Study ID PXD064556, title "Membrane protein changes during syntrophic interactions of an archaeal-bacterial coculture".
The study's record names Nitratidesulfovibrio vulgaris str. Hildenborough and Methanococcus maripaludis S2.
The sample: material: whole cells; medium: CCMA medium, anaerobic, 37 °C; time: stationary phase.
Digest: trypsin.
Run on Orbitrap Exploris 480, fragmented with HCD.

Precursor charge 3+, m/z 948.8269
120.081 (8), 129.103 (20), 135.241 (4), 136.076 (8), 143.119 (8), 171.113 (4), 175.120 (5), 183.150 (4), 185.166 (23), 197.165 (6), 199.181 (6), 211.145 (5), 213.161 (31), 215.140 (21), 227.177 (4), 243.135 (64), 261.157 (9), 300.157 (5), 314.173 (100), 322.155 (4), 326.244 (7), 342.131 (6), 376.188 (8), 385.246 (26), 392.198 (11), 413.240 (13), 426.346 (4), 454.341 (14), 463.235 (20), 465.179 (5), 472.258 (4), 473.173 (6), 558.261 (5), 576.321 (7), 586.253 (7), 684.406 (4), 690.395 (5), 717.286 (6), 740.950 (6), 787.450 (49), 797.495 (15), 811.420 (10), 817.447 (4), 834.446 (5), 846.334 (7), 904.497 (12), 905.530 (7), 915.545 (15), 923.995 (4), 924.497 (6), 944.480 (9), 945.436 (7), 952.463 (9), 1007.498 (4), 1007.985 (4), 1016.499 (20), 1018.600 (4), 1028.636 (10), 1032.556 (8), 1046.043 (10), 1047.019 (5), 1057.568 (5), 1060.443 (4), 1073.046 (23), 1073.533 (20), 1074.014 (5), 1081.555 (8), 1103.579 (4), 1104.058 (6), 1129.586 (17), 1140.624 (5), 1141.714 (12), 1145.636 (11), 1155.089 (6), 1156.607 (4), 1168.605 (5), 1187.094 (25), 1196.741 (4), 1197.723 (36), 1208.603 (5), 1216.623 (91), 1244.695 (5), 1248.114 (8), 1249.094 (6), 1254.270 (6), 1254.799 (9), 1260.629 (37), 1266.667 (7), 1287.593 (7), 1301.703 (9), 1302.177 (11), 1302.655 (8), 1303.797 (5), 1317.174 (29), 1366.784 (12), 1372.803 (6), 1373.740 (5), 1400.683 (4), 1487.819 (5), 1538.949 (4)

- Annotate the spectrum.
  [(129.103, "y1-H2O+"), (215.140, "a2+"), (243.135, "b2+"), (261.157, "y3+"), (300.157, "internal-EAV"), (314.173, "b3+"), (342.131, "internal-PED"), (385.246, "a4+"), (392.198, "y4+"), (413.240, "b4+"), (463.235, "y5+"), (473.173, "internal-PEDM"), (576.321, "y6+"), (586.253, "internal-PEDML"), (904.497, "y9+"), (923.995, "y17++"), (924.497, "y17++ M+1"), (1032.556, "y10+"), (1103.579, "y20++"), (1145.636, "y11+"), (1216.623, "y22++"), (1244.695, "y12+"), (1372.803, "y13+"), (1487.819, "y14+")]

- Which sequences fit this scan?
  LEAVPEDMLMEVDKVLQSQLIAMGGK
Est. probability: 99%

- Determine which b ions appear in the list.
  b2, b3 and b4.

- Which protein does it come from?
  Flagellar motor switch protein FliG (fliG, Q72FA2, Nitratidesulfovibrio vulgaris), residues 169 to 194.

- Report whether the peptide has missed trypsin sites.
  1, C-terminal to K14.

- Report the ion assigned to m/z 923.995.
  m/z 923.995 is labelled y17++, which refers to the last 17 residues (MEVDKVLQSQLIAMGGK), charge 2+.